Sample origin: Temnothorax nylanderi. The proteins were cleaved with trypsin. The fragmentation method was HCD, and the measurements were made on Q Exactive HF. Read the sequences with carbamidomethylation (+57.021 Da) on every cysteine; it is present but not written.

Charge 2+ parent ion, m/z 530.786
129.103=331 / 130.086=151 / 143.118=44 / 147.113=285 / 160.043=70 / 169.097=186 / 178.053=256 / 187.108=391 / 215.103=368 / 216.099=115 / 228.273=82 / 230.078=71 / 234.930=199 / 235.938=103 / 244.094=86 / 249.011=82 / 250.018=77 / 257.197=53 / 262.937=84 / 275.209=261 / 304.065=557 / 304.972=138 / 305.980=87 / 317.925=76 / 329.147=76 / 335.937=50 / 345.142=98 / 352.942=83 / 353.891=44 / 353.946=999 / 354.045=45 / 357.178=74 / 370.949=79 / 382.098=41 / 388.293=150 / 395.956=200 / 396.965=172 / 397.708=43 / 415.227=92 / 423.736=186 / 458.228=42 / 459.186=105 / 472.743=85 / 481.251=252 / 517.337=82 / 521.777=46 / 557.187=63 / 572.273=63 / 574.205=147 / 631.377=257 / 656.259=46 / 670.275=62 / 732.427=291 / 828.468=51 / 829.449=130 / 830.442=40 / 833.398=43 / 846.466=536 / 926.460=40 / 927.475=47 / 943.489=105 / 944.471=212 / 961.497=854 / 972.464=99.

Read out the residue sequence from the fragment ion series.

The precursor ion (m/z 530.786, charge 2+) has a neutral mass of 1059.557 Da.

y ions: C-terminus first, starting mass water plus a proton (19.018):
y1 147.113: +128.095 = K
y2 275.209: +128.096 = K
y3 388.293: +113.084 = L/I
y4 517.337: +129.044 = E
y5 631.377: +114.040 = N
y6 732.427: +101.050 = T
y7 846.466: +114.039 = N
y8 961.497: +115.031 = D
From the final y ion to the full peptide (MH+): 99.07 = V

b series (read from the N-terminus; start 1.007, a proton):
b2 215.103: +214.096 = a gap consistent with D + V
b3 329.147: +114.044 = N

Record: peptide VDNTNEIKK, matched; mass 1059.556 Da, calculated. The mass differences alone cannot distinguish L from I.

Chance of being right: 99%
Marked peaks:
- y8, 961.50
- y7, 846.47
- a2, 187.11
- b2, 215.10
- y1-H2O, 129.10
- y6, 732.43
- y1, 147.11
- y2, 275.21
- y5, 631.38
- y8++, 481.25
- y8-NH3, 944.47
- y7++, 423.74
- y1-NH3, 130.09
- y3, 388.29
- y7-NH3, 829.45
- int(NT), 216.10
- int(NTNE), 459.19
- y8-H2O, 943.49
- int(TNE), 345.14
- y7-NH3++, 415.23
- int(NE), 244.09
- y8-NH3++, 472.74
- y4, 517.34
- b3, 329.15
- int(NEI), 357.18
- int(DN), 230.08
- y2-H2O, 257.20
- y7-H2O, 828.47
- b6-NH3, 656.26
- prec-H2O++, 521.78
- int(TNEI), 458.23